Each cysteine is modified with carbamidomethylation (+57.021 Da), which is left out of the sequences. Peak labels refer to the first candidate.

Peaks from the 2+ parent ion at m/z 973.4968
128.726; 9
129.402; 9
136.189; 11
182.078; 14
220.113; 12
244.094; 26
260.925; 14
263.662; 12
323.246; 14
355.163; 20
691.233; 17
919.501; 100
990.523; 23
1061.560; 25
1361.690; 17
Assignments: 919.501 (y9), 990.523 (y10 +A), 1061.560 (y11 +A), 1361.690 (y14 +AQT), 244.094 (b3 +GGE), 355.163 (PAAD internal)
ID: GGEVELAQTAAPAADTIFGK
Estimated confidence: 90%
Calculated monoisotopic mass: 1944.9793 Da; Precursor mass error: -0.1 ppm; Explained intensity: 65%; Backbone bonds with an ion: 5 of 19

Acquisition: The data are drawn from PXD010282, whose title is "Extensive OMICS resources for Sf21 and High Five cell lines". The study's record names Spodoptera frugiperda and Trichoplusia ni. Sample conditions: strain: High Five; material: cells; extract: tryptic peptides, high pH reversed-phase prefractionated; method: MaxQuant Andromeda peak list, HCD FTMS. The proteins underwent trypsin digestion. These are deconvoluted peaks, so an ion of higher charge, the precursor included, can appear at its 1+ m/z.